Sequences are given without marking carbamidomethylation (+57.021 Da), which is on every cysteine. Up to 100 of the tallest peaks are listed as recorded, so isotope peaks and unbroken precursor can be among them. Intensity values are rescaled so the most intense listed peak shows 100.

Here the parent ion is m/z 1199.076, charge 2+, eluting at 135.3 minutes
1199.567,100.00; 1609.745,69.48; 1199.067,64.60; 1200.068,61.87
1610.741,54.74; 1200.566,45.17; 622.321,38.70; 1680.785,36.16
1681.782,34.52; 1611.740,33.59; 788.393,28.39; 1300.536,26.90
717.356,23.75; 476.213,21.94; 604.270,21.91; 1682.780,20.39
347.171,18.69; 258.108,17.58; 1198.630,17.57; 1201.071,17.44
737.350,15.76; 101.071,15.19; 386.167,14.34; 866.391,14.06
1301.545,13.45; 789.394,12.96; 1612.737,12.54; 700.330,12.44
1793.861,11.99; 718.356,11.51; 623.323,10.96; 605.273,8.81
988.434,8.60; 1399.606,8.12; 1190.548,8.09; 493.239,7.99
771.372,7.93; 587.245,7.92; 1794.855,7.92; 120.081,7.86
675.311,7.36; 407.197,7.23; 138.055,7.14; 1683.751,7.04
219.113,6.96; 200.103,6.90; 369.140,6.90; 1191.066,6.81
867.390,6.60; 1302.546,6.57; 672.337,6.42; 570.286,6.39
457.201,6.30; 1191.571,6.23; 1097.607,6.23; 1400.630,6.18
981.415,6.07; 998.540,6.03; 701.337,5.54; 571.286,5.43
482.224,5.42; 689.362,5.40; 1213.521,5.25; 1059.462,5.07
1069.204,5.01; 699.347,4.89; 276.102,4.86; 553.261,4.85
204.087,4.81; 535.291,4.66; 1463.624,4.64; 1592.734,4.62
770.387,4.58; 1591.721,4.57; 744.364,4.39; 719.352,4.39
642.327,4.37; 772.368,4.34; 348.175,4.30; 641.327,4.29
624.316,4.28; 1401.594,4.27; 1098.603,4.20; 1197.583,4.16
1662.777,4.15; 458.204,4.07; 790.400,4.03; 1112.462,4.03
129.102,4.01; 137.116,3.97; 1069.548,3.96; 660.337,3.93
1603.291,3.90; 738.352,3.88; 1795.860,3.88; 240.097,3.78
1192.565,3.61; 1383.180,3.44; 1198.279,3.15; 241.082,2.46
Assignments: y_3+ +MEK 407.197, y_4+ +K 535.291, y_5+ +S 622.321, y_6+ +N[Deamidated] 737.350, y_7+ +E 866.391, y_8+ +D 981.415, y_9+ +M 1112.462, y_10+ +T 1213.521, y_11+ +S 1300.536, y_12+ +V 1399.606, y_14+ +PL 1609.745, y_15+ +A 1680.785, y_16+ +I 1793.861, b_2+ +FA 219.113, b_3+ +Q 347.171, b_4+ +E 476.213, b_5+ +Q 604.270, b_6+ +I 717.356, b_7+ +A 788.393, b_9+ +PL 998.540, b_10+ +V 1097.607, y_1-H2O+ 129.102, y_14-H2O+ 1591.721, y_15-H2O+ 1662.777, b_5-NH3+ 587.245, b_6-H2O+ 699.347, b_6-NH3+ 700.330, b_7-H2O+ 770.387, b_7-NH3+ 771.372, a_6+ 689.362, parent-NH3++ 1190.548, parent++ 1199.067, internal AQ 200.103, internal QE-H2O 240.097, internal QE 258.108, internal QEQ 386.167, internal AQEQ 457.201, Q immonium 101.071, F immonium 120.081, b_3+ 13C 348.175, internal AQEQ 13C 458.204, b_5+ 13C 605.273, y_5+ 13C 623.323, b_6-NH3+ 13C 701.337, b_6+ 13C 718.356, y_6+ 13C 738.352, b_7+ 13C 789.394, b_7+ 13C2 790.400, y_7+ 13C 867.390, b_10+ 13C 1098.603, parent++ 13C 1199.567, parent++ 13C2 1200.068, parent++ 13C3 1200.566, y_11+ 13C 1301.545, y_11+ 13C2 1302.546, y_14-H2O+ 13C 1592.734, y_14+ 13C 1610.741, y_14+ 13C2 1611.740, y_14+ 13C3 1612.737, y_15+ 13C 1681.782, y_15+ 13C2 1682.780, y_16+ 13C 1794.855, y_16+ 13C2 1795.860
Possible peptides:
- FAQEQIAPLVSTMDEN[Deamidated]SKMEK 0.99
Mods: deamidation on N16
Intensity explained: 83%

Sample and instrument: Sample: Homo sapiens. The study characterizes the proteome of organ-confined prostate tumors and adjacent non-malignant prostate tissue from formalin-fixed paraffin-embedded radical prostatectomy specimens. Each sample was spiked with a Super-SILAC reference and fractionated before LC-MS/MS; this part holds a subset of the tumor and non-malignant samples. Experimental condition: material: prostate tissue (FFPE radical prostatectomy); extract: whole cell protein extract, SAX fractionated; method: Super-SILAC spike-in reference, Q Exactive. Proteins were proteolysed with trypsin. Precursors were fragmented using HCD.